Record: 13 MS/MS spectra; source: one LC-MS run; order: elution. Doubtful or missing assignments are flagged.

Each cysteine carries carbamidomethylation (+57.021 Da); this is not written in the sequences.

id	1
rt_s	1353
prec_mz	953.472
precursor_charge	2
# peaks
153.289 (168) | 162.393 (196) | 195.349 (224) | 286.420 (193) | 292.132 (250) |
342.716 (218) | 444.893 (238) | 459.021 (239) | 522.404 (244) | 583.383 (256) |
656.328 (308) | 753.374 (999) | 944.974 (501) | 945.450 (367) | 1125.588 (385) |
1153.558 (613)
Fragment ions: 656.328: y6, 753.374: y7 +P, 1153.558: b11, 944.974: parent-NH3++
Call: QGANSRPVNQTPPPEGEK - toss-up
Measured neutral mass: 1904.929 Da

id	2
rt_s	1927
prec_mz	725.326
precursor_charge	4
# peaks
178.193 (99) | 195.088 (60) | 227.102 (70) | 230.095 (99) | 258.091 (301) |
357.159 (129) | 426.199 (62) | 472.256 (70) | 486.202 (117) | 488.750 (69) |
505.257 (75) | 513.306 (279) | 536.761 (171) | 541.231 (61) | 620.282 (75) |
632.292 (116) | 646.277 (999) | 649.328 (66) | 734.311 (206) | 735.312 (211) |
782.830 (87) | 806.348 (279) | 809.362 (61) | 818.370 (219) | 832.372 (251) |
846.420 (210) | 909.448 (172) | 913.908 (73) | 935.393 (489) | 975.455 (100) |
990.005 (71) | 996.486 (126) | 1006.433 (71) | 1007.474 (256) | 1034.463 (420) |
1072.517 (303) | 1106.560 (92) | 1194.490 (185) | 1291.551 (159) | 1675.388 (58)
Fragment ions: 472.256: y4, 632.292: y5 +C, 846.420: y7 +TI, 975.455: y8 +E, 1072.517: y9 +P, 536.761: y9++, 734.311: b14++, 782.830: b15++ +P, 832.372: b16++ +V, 913.908: b17++ +Y
Call: YGEGGHYHAHVDSGPVYPETICSHTK - very likely
Modifications: only the fixed ones
Molecular formula: C127H180N36O41S
Calculated monoisotopic mass: 2897.2827 Da
Measured neutral mass: 2897.275 Da
Probable second peptide in the scan: SAPCVEADDAVCR/2 at m/z 725.31, with 505.257: y4, 620.282: y5, 735.312: y6, 806.348: y7, 935.393: y8, 1034.463: y9, 1194.490: y10, 1291.551: y11

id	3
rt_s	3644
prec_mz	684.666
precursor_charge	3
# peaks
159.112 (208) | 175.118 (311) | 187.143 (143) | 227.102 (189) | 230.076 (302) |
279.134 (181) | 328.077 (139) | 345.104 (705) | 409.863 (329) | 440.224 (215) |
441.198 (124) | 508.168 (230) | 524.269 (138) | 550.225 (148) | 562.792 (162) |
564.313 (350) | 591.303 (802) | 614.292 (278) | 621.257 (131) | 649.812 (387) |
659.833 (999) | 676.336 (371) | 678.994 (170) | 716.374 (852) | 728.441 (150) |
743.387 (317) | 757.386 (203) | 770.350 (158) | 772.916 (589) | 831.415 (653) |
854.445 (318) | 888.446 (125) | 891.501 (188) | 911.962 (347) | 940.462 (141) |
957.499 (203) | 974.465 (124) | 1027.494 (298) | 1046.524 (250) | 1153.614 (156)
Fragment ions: 175.118: y1 +R, 831.415: y7, 562.792: y9++ +HR, 591.303: y10++ +G, 659.833: y11++ +H, 716.374: y12++ +L, 772.916: y13++ +L, 854.445: y14++ +Y, 911.962: y15++ +D, 230.076: b2 +DN, 345.104: b3 +D, 508.168: b4 +Y, 621.257: b5 +L, 328.077: b3-NH3, 678.994: parent-NH3+++
Call: DNDYLLHGHRPPMPSFR - near certain
Modifications: none
Molecular formula: C91H134N28O25S
Calculated monoisotopic mass: 2050.9796 Da
Measured neutral mass: 2050.976 Da

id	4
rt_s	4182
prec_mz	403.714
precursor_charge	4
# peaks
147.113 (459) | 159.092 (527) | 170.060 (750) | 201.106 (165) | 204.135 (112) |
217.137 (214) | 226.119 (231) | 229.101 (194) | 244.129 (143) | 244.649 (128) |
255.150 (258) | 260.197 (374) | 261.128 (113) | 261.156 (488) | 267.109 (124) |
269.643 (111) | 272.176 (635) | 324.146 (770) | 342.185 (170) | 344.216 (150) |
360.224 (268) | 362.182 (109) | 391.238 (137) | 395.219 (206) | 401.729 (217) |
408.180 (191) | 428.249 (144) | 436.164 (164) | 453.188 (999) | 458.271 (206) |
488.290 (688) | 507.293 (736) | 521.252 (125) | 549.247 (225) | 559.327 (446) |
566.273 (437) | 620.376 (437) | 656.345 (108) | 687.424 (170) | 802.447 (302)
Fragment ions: 488.290: y4, 244.649: y4++, 559.327: y5 +A, 159.092: imm W
Call: WAFTPLHEAAQKGR - toss-up
Measured neutral mass: 1610.827 Da

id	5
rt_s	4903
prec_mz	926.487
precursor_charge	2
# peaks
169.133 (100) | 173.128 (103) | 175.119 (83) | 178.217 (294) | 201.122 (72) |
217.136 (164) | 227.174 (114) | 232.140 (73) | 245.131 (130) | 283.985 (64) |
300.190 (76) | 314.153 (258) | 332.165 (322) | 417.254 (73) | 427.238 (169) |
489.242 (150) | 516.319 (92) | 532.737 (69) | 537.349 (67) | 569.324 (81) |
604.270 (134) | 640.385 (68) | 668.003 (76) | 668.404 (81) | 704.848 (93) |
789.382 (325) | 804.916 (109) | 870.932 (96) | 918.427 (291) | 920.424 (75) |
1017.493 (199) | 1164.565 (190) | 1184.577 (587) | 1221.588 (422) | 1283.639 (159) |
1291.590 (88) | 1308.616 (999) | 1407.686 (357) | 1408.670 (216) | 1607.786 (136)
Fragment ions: 1184.577: y12, 1283.639: y13 +V, 227.174: b2 +LL, 569.324: b5 +DQV, 668.404: b6 +V, 1607.786: y16-H2O
Call: LLDQVVPPAGDDEVTVGK - toss-up
Measured neutral mass: 1850.959 Da
Probable second peptide in the scan: LMSLVSGFVEGKDEQGR/2 at m/z 926.46, with 175.119: y1, 232.140: y2, 245.131: b2, 332.165: b3, 489.242: y4, 604.270: y5, 789.382: y7, 918.427: y8, 1017.493: y9, 1164.565: y10, 1221.588: y11, 1308.616: y12, 1407.686: y13

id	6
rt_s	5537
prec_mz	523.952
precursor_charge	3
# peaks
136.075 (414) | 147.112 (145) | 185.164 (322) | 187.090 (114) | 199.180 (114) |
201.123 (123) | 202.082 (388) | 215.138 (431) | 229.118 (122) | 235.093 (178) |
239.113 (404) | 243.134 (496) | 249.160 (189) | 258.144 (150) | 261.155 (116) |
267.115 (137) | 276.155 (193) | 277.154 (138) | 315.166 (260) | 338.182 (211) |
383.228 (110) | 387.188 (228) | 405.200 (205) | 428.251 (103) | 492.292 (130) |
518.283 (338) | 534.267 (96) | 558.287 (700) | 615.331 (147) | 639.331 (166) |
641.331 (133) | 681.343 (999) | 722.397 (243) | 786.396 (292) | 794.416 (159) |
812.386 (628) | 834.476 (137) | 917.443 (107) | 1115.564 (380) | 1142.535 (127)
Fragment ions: 147.112: y1 +K, 261.155: y2 +N, 534.267: y4 +LC, 681.343: y5 +F, 794.416: y6 +L, 1115.564: y9 +PSH, 558.287: y9++, 243.134: b2 +IE, 215.138: a2, 518.283: parent-NH3+++, 338.182: SHL internal
Call: IEVLPSHLFLCNK - near certain
Modifications: only the fixed ones
Molecular formula: C72H116N18O19S
Calculated monoisotopic mass: 1568.8385 Da
Measured neutral mass: 1568.834 Da

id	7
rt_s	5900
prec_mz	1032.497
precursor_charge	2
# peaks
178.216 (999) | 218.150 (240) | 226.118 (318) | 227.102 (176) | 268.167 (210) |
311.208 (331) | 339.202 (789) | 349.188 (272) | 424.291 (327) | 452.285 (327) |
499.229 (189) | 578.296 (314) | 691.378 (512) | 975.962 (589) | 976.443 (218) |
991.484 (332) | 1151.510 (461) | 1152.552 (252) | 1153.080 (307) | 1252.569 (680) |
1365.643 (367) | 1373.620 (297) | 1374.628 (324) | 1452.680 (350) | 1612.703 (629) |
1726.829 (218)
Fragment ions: 218.150: y2 +AK, 349.188: y3 +M, 578.296: y6 +GTA, 691.378: y7 +I, 991.484: y11, 1151.510: y12 +C, 1252.569: y13 +T, 1365.643: y14 +L, 1452.680: y15 +S, 1612.703: y16 +C, 975.962: y20++, 268.167: b3 +LPG, 339.202: b4 +A, 452.285: b5 +I, 1373.620: b14, 311.208: a4, 424.291: a5, 226.118: PGA internal, 499.229: PGAIC internal, 1374.628: b14 iso1
Call: LPGAICSLTCGGADIGTAMAK - near certain
Modifications: only the fixed ones
Molecular formula: C85H146N24O29S3
Calculated monoisotopic mass: 2062.9850 Da
Measured neutral mass: 2062.979 Da

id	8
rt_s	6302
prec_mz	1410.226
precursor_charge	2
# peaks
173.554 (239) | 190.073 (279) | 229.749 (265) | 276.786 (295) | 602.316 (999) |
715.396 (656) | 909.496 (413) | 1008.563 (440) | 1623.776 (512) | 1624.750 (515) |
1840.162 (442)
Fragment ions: 602.316: y6, 715.396: y7 +L, 909.496: b8, 1008.563: b9 +V
Call: KHVASCLLVSDTSTELSYILPSEAAK - toss-up
Measured neutral mass: 2818.437 Da

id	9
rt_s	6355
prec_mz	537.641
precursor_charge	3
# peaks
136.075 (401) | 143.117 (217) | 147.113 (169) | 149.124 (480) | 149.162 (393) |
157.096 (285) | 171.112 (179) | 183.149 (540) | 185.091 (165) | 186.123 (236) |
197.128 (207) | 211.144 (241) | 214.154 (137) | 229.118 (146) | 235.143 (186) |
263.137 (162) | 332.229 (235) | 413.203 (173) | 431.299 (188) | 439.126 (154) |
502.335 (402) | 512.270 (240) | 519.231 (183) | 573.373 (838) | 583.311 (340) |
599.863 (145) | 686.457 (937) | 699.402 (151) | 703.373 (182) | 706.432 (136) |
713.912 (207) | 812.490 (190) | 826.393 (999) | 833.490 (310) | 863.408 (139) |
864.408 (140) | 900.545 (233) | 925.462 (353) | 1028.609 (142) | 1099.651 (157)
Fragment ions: 147.113: y1 +K, 332.229: y3 +GK, 431.299: y4 +V, 502.335: y5 +A, 573.373: y6 +A, 686.457: y7 +L, 900.545: y9 +DV, 1028.609: y10 +Q, 1099.651: y11 +A, 599.863: y12++ +V, 713.912: y14++ +VE, 185.091: b2 +SP, 413.203: b4 +VE, 512.270: b5 +V, 583.311: b6 +A, 826.393: b8 +QD, 925.462: b9 +V, 157.096: a2, 143.117: VA-CO internal, 171.112: VA internal, 186.123: GK internal, 197.128: PV internal, 229.118: VE internal
Call: SPVEVAQDVLAAVGKK - near certain
Modifications: none
Molecular formula: C71H123N19O23
Calculated monoisotopic mass: 1609.9039 Da
Measured neutral mass: 1609.901 Da

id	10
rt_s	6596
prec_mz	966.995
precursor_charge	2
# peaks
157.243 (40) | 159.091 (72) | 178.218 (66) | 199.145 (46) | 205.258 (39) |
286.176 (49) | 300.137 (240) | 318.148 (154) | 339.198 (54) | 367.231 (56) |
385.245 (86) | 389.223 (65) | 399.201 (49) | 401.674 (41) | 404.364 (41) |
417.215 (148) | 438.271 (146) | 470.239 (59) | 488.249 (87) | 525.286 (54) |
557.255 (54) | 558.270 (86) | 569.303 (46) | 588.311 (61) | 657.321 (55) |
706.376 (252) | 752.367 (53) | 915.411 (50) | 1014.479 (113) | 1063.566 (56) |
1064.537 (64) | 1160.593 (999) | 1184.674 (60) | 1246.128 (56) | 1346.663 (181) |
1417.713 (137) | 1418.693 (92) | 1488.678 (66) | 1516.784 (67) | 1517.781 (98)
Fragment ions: 706.376: y6, 1160.593: y11, 1346.663: y12 +W, 1417.713: y13 +A, 1516.784: y14 +V, 318.148: b3 +MSV, 417.215: b4 +V, 300.137: b3-H2O, 399.201: b4-H2O, 569.303: b6-H2O, 389.223: a4, 199.145: VV internal, 286.176: SVV internal, 385.245: SVVV internal, 159.091: imm W, 1517.781: y14 iso1
Call: MSVVVAWPGATQPEAYVK - very likely
Modifications: none
Molecular formula: C89H137N21O25S
Calculated monoisotopic mass: 1931.9815 Da
Measured neutral mass: 1931.975 Da

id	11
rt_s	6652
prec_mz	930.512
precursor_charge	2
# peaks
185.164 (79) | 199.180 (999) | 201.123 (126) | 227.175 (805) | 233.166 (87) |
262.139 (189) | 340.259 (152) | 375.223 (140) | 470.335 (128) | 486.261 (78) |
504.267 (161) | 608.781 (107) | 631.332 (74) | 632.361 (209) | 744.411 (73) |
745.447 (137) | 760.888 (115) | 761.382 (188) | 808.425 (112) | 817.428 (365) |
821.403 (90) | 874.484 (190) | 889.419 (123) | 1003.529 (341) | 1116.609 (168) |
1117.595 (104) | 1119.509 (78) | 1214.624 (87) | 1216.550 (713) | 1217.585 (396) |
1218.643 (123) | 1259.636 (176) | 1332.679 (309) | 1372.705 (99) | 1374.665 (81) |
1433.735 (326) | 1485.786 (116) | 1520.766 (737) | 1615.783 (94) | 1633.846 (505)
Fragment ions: 262.139: y2 +DK, 375.223: y3 +I, 504.267: y4 +E, 632.361: y5 +K, 745.447: y6 +L, 874.484: y7 +E, 1003.529: y8 +E, 1116.609: y9 +L, 1332.679: y11 +DT, 1433.735: y12 +T, 1520.766: y13 +S, 760.888: y13++, 1633.846: y14 +L, 817.428: y14++, 227.175: b2 +LI, 340.259: b3 +L, 744.411: b7, 1485.786: b13, 486.261: y4-H2O, 808.425: y14-H2O++, 199.180: a2, 201.123: LS internal
Call: LILSTDTLEELKEIDK - near certain
Modifications: none
Molecular formula: C82H142N18O30
Calculated monoisotopic mass: 1859.0139 Da
Measured neutral mass: 1859.009 Da

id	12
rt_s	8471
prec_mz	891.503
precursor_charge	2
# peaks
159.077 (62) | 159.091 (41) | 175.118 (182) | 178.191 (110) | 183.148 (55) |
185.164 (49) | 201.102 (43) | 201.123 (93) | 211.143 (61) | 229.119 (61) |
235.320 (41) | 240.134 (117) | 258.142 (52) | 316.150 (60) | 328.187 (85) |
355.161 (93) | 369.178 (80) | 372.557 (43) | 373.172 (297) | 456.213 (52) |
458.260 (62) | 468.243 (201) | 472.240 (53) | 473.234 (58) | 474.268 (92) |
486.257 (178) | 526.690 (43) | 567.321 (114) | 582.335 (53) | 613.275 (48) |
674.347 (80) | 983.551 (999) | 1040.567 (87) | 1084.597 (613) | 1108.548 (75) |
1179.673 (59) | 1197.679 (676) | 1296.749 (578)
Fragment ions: 175.118: y1 +R, 474.268: y4 +ALD, 674.347: y6 +AE, 983.551: y9 +PLV, 1084.597: y10 +T, 1197.679: y11 +L, 1296.749: y12 +V, 159.077: b2 +GT, 258.142: b3 +V, 373.172: b4 +D, 486.257: b5 +I, 1179.673: y11-H2O, 240.134: b3-H2O, 355.161: b4-H2O, 468.243: b5-H2O, 458.260: a5, 183.148: PL-CO internal, 201.123: TV internal, 211.143: PL internal, 229.119: DI internal, 316.150: TVD internal, 328.187: VDI internal
Call: GTVDIVLTPLVAEALDR - near certain
Modifications: none
Molecular formula: C79H136N20O26
Calculated monoisotopic mass: 1780.9935 Da
Measured neutral mass: 1780.991 Da

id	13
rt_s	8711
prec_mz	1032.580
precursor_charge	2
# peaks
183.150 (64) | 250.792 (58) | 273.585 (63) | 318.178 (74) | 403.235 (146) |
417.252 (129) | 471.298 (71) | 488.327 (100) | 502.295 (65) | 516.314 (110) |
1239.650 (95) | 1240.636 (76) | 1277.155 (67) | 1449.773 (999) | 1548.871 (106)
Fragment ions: 488.327: y4, 1239.650: y11, 1449.773: y13 +PL, 1548.871: y14 +V, 516.314: b5, 471.298: y4-NH3, 417.252: VIGF internal
Call: VVIGFVPLAEIMGYSTVLR - toss-up
Measured neutral mass: 2063.145 Da

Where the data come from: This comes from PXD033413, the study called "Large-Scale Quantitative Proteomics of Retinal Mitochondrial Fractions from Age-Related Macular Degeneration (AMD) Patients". The biological material was derived from Homo sapiens. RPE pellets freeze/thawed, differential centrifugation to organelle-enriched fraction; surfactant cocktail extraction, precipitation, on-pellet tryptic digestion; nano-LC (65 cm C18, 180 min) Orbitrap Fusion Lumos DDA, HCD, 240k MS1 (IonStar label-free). Recorded for this sample: material: retinal pigment epithelium, organelle-enriched fraction; clinical group: early AMD (Minnesota Grading System stage 2). Proteins were proteolysed with trypsin. The instrument was Orbitrap Fusion Lumos.